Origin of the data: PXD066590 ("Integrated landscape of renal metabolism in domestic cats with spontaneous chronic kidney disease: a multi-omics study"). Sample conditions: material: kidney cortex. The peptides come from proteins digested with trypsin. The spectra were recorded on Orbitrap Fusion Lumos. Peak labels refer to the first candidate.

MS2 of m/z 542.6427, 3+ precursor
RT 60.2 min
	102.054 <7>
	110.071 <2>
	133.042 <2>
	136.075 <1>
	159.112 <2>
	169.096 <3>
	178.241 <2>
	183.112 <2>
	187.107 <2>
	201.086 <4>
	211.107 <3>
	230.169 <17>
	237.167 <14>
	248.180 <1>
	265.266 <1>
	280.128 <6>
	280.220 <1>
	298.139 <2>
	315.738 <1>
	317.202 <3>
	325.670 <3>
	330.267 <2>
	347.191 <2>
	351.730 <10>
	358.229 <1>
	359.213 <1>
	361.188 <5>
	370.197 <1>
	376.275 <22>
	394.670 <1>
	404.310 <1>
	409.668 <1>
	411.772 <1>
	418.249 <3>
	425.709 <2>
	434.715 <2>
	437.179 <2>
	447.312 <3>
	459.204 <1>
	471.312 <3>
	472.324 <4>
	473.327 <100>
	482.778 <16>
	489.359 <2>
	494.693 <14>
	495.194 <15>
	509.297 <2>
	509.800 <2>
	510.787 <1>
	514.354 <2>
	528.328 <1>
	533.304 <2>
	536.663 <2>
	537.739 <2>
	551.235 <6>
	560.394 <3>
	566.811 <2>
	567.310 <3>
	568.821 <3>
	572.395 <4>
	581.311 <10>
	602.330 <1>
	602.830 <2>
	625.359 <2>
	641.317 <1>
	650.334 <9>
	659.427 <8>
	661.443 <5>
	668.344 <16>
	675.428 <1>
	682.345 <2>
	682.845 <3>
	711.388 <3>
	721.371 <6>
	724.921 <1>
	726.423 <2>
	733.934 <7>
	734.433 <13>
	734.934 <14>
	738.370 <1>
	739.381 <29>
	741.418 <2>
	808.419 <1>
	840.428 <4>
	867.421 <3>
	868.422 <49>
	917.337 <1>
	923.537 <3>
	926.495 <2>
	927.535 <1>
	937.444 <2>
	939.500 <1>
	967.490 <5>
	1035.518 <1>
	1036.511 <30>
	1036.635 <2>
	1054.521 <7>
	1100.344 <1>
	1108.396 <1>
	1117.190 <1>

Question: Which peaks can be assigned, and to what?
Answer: Imm-E (102.054) | Imm-Y (136.075) | int. VS-CO (159.112) | int. VS-H2O (169.096) | int. VS (187.107) | int. AE (201.086) | cleaved tag (230.169) | y2^2+ (237.167) | b1 (317.202) | y1 (376.275) | b2 (418.249) | y2 (473.327) | y3 (572.395) | b3 (581.311) | b4-H2O (650.334) | y4 (659.427) | b4 (668.344) | a5 (711.388) | b5-H2O (721.371) | b5 (739.381) | a6 (840.428) | b6 (868.422) | a7 (939.500) | b7 (967.490) | b8-H2O (1036.511) | b8 (1054.521)

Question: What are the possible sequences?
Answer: (+229.16)-STYSAEVSVPK(+229.16), probability 0.99

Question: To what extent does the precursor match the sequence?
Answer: theoretical_mz=542.6432; error=-0.9 ppm.

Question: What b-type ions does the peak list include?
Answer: b1, b2, b3, b4, b5, b6, b7 and b8.

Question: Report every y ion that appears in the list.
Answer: y1, y2, y3 and y4.